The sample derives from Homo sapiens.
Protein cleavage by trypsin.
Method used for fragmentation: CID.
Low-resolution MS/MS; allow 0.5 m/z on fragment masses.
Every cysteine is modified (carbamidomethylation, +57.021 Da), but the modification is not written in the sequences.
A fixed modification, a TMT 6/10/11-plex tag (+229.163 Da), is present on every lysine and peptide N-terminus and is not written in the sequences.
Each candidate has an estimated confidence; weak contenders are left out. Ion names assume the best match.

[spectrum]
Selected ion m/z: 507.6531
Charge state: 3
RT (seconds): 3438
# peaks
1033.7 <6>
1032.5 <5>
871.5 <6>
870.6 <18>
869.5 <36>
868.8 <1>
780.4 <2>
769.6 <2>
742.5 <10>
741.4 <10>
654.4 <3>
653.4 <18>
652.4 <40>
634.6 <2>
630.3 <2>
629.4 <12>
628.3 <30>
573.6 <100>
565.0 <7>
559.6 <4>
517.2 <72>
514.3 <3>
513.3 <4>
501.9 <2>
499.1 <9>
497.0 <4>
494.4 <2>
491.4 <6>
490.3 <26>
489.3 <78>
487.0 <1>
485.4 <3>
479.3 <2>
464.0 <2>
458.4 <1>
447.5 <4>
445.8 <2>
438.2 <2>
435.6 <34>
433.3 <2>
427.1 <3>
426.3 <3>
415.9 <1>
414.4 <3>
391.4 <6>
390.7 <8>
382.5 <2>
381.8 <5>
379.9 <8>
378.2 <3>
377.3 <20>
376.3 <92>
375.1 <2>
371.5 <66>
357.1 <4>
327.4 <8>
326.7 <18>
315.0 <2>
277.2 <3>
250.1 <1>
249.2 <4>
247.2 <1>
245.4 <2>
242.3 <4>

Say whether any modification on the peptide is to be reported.
No, none.

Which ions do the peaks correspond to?
* 376.3 = y1 +K
* 489.3 = y2 +I
* 652.4 = y3 +Y
* 326.7 = y3++
* 780.4 = y4 +Q
* 390.7 = y4++
* 447.5 = y5++ +L
* 414.4 = b2 +AL
* 513.3 = b3 +V
* 628.3 = b4 +D
* 741.4 = b5 +L
* 371.5 = b5++
* 869.5 = b6 +Q
* 435.6 = b6++
* 1032.5 = b7 +Y
* 517.2 = b7++
* 573.6 = b8++ +I
* 426.3 = b6-H2O++
* 485.4 = a3
* 377.3 = y1 isotope
* 490.3 = y2 isotope
* 629.4 = b4 isotope
* 653.4 = y3 isotope
* 870.6 = b6 isotope

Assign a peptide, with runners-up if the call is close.
* ALVDLQYIK	very strong

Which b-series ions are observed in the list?
b2, b3, b4, b5, b6, b7 and b8.

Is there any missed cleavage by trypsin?
Zero missed sites.

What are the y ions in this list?
y1, y2, y3, y4 and y5.

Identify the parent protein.
Metal transporter CNNM4 (CNNM4, Q6P4Q7), residues 702 to 710.